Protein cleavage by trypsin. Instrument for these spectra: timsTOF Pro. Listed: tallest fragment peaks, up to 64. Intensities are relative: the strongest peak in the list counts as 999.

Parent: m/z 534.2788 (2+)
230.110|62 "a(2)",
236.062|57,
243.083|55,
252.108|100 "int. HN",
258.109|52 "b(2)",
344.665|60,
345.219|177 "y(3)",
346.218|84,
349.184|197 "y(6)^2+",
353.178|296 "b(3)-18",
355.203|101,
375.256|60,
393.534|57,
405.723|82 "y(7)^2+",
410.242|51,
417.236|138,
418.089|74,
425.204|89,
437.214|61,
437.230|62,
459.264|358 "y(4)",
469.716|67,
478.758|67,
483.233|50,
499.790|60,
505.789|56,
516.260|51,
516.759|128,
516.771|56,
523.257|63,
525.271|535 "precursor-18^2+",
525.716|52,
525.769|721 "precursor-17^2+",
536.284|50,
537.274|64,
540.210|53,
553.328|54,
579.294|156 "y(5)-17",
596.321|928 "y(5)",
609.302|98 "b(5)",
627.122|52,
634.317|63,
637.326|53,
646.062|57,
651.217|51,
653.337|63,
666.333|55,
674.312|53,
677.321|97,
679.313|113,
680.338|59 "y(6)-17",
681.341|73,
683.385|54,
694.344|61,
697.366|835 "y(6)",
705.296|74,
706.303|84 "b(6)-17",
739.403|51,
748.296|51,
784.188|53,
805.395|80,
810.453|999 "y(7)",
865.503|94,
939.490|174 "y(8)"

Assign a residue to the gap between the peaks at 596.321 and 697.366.
Delta = 101.045; match: threonine (T) (residue mass 101.048).

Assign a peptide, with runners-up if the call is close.
QEITHNVAR [99%]

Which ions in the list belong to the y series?
y3, y4, y5, y6, y7 and y8.

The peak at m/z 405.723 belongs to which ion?
m/z: 405.723 | Ion: y(7)^2+ | Description: the last 7 residues (ITHNVAR), charge 2+

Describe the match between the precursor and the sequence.
Calc. m/z 534.2833, error -8.3 ppm.

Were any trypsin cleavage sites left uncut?
Missed sites: 0.